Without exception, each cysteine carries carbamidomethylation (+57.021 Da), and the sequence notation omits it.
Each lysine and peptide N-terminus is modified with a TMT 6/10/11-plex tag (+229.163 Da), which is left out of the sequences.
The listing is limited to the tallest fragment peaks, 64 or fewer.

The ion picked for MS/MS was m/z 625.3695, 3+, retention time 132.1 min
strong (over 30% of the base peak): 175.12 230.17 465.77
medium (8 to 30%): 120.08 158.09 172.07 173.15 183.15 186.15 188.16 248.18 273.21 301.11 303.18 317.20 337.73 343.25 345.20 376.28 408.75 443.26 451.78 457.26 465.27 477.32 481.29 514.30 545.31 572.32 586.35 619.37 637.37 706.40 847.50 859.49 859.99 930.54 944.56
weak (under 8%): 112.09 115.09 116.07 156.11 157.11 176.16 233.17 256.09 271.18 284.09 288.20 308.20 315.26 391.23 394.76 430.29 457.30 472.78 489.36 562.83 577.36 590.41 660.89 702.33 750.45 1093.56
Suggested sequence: DKGGNPPLTTFLR (very high, 99%)
Modified residues: only the fixed ones
Calculated mass: 1873.0827 Da
Explained intensity: 59%
Bonds covered: 8 of 12
Protein: 60S ribosomal protein L21 (EMIHUDRAFT_436239, R1DTA2)
Residues: 26-38
Measured neutral mass: 1873.087 Da
Stretches of unproven order: K2-G4, T9-F11
Fragment matches:
230.17 → tag ion
465.77 → b5^2
175.12 → y1
120.08 → imm(F)
944.56 → y8
345.20 → b1
514.30 → b6^2
158.09 → y1-NH3
847.50 → y7
930.54 → b5
408.75 → b4^2
619.37 → b8^2
172.07 → GN internal
317.20 → a1
637.37 → y5
586.35 → KGGN internal
457.26 → b5-NH3^2
472.78 → y8^2
308.20 → PPL internal
157.11 → y1-H2O
660.89 → b9-H2O^2
562.83 → b7^2
271.18 → y2-NH3
750.45 → y6
288.20 → y2
112.09 → imm(R-NH3)

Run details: The sample material stems from Emiliania huxleyi. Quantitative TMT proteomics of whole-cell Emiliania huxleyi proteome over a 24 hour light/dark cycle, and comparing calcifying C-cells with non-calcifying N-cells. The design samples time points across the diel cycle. Protein digestion was performed with trypsin. How were the spectra acquired? On Q Exactive HF, using HCD.